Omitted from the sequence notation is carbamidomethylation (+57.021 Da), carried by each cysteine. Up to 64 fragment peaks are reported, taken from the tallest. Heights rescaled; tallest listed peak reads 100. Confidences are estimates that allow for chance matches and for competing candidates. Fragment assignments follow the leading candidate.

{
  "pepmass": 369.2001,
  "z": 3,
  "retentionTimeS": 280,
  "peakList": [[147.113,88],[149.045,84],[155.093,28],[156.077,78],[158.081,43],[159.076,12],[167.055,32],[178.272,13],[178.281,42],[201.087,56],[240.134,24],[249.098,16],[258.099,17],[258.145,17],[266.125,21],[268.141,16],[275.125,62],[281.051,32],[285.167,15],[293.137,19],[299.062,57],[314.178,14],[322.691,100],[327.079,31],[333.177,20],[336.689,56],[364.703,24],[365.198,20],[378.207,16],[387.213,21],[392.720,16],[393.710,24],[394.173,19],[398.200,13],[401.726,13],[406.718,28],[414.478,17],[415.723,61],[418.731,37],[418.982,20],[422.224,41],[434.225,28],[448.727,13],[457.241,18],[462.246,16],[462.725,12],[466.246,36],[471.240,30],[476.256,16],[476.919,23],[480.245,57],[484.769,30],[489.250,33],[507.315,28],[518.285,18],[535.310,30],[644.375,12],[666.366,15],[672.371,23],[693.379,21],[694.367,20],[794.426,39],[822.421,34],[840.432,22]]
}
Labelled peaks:
147.113 → y1+
249.098 → b2-NH3+
258.145 → y2-H2O+
266.125 → b2+
333.177 → y3+
336.689 → b5++
378.207 → b6-H2O++
387.213 → b6++
406.718 → b7-H2O++
415.723 → b7++
422.224 → b3+
434.225 → y4+
471.240 → b8-H2O++
476.256 → y8-NH3++
480.245 → b8++
484.769 → y8++
507.315 → a4+
518.285 → b4-NH3+
535.310 → b4+
644.375 → a5+
672.371 → b5+
Ranked matches:
1. HQRIHTGEK [low, 60%]
2. HQRLHTGEK [very low, 20%]
3. HQRIHSAEK [very low, 20%]

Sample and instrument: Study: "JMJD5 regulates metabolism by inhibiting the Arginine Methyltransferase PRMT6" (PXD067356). Species listed for the study: Homo sapiens and Mus musculus. Conditions of this sample: genotype: JMJD5 catalytically dead mutant. The protease here was trypsin. Recorded with HCD fragmentation (instrument: Orbitrap Fusion Lumos).